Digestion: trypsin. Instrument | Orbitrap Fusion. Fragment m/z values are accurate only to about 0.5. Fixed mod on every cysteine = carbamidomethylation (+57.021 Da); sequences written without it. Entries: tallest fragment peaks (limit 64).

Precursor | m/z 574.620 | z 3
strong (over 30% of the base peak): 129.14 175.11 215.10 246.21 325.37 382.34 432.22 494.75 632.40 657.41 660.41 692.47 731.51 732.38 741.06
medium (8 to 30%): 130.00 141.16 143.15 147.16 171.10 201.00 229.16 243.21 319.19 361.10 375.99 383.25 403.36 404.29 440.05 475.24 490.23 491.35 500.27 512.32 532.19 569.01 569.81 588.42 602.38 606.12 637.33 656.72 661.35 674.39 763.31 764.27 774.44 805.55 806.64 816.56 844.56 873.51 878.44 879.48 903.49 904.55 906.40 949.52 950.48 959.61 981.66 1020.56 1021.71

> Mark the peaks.
| m/z | ion |
|---|---|
| 175.11 | y(1) |
| 246.21 | y(2) |
| 383.25 | y(3) |
| 512.32 | y(4) |
| 325.37 | y(5)²⁺ |
| 763.31 | y(7) |
| 382.34 | y(7)²⁺ |
| 878.44 | y(8) |
| 440.05 | y(8)²⁺ |
| 949.52 | y(9) |
| 475.24 | y(9)²⁺ |
| 432.22 | b(4) |
| 660.41 | b(6) |
| 844.56 | b(8) |
| 959.61 | b(9) |
| 606.12 | b(12)²⁺ |
| 229.16 | y(2)-NH3 |
| 129.14 | a(1) |
| 404.29 | a(4) or b(12)³⁺ |
| 632.40 | a(6) or y(5)-NH3 |
| 774.44 | b(15)²⁺ or y(15)-H2O²⁺ |
| 661.35 | b(6)+i |
| 764.27 | y(7)+i |

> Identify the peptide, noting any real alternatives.
RGFALDLADGGHEHAR
Confidence in the match: 0.99
Close rivals: n/a

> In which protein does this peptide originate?
Methyltransferase type 11 (MSMEI_4202, I7GD84), residues 87 to 102.

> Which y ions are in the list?
y1, y2, y3, y4, y5, y7, y8 and y9.

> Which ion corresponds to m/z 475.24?
That's y(9)²⁺ at m/z 475.24, in other words the last 9 residues (ADGGHEHAR), charge 2+.

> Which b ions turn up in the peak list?
b4, b6, b8, b9 and b12.